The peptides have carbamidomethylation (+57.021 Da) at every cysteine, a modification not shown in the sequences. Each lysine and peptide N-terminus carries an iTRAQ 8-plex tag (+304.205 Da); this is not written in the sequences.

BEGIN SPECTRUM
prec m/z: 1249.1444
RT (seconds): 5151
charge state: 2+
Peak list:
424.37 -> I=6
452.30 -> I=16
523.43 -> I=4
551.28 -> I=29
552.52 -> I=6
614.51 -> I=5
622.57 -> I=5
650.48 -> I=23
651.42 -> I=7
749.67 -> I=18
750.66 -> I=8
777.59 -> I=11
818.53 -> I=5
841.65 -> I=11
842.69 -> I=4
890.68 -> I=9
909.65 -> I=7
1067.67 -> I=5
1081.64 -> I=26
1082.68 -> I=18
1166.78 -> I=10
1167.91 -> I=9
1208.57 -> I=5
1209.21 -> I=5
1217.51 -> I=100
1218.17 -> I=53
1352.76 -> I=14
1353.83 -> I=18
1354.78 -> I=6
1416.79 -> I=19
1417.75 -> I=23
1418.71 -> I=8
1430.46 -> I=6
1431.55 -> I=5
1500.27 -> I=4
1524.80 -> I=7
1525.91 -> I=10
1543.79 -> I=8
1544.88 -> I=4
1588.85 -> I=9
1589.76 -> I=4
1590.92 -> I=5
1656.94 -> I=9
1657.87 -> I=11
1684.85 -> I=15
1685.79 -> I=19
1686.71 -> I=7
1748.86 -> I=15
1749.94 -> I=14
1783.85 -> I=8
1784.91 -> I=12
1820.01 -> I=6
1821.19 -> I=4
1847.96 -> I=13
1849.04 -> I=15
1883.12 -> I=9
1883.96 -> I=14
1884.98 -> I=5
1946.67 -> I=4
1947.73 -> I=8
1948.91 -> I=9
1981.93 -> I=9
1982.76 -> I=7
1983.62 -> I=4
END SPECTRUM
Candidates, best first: {"FVVVCGDGEYIIYTAM[+15.9949]ALR": "99%"}
Elemental formula: C106[13C]7H177N26[15N]O32S2
Backbone bonds with an ion: 10 of 18
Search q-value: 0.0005
Protein: Coatomer subunit beta' (Copb2, O35142)
Residues: 366-384
Precursor neutral mass: 2496.274 Da
Residues whose order the peaks leave open: G6-D7, G8-Y10, T14-R19
Ion assignments: 424.37 is a1; 452.30 is b1; 523.43 is a2; 551.28 is b2; 622.57 is a3; 650.48 is b3; 651.42 is b3 M+1; 749.67 is b4; 750.66 is b4 M+1; 841.65 is y7; 842.69 is y7 M+1; 909.65 is b5; 1067.67 is y9; 1081.64 is b7; 1082.68 is b7 M+1; 1416.79 is y12; 1525.91 is b11-18; 1543.79 is b11; 1544.88 is b11 M+1; 1588.85 is y14; 1589.76 is y14 M+1; 1656.94 is b12; 1657.87 is b12 M+1; 1748.86 is y15; 1749.94 is y15 M+1; 1820.01 is b13; 1821.19 is b13 M+1; 1847.96 is y16; 1849.04 is y16 M+1

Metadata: The origin of the sample is Rattus rattus. The sample: material: INS-1E insulinoma cells; strain: INS-1E. Digested with trypsin. Precursors were fragmented using CID; instrument: LTQ Orbitrap Velos. Fragment m/z values are accurate only to about 0.5.